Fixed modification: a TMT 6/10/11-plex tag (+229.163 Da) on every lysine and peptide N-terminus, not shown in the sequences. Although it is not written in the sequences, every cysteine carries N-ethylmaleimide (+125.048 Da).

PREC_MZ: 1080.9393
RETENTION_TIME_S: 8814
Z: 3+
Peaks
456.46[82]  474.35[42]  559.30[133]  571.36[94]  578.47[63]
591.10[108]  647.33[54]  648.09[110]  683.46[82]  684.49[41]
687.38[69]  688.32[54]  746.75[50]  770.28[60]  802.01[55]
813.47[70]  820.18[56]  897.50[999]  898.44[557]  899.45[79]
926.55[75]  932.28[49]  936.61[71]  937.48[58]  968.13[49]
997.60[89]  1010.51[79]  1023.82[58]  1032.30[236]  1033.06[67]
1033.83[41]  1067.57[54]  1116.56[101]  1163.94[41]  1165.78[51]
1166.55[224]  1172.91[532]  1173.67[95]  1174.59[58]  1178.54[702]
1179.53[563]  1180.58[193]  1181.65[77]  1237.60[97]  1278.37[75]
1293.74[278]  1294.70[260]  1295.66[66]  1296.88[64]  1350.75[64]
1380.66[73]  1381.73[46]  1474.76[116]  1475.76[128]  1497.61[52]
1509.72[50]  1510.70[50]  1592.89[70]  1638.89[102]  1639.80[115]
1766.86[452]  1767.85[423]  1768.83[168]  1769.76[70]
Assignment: IINLGPVMLISEEQPAQPALPIQPEGTR
Match confidence: 99%
Competing matches: n/a
Modified residues: only the fixed ones | Theoretical neutral mass: 3239.7791 Da | Mass error: +5.2 ppm | Cleavages seen: 16 of 27 | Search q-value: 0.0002 | Protein match: Type 2 phosphatidylinositol 4,5-bisphosphate 4-phosphatase (Pip4p2, Q9CZX7) | Residues: 124-151 | Protein's organism: Mus musculus
Annotated peaks: y5 559.30, y6 687.38, y8 897.50, y9 1010.51, y11 1178.54, y14 1474.76, y15 2+ 802.01, b2 456.46, b4 683.46, b7 936.61, b8 1067.57, b9 2+ 591.10, b10 1293.74, b11 1380.66, b12 1509.72, b13 1638.89, b14 1766.86, b16 2+ 968.13, b17 2+ 1032.30, b19 2+ 1116.56, b20 2+ 1172.91, b4 isotope 684.49, y8 isotope 898.44, y11 isotope 1179.53, b10 isotope 1294.70, b11 isotope 1381.73, y14 isotope 1475.76, b12 isotope 1510.70, b13 isotope 1639.80, b14 isotope 1767.85

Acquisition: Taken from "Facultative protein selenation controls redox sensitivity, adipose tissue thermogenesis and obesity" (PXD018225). The sample material stems from Mus musculus. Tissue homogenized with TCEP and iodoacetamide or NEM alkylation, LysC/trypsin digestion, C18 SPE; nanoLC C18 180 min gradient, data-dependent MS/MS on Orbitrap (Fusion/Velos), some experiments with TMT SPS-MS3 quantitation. The peptides come from proteins digested with trypsin. Setup: LTQ Orbitrap Velos, CID. Low-resolution MS/MS; allow 0.5 m/z on fragment masses.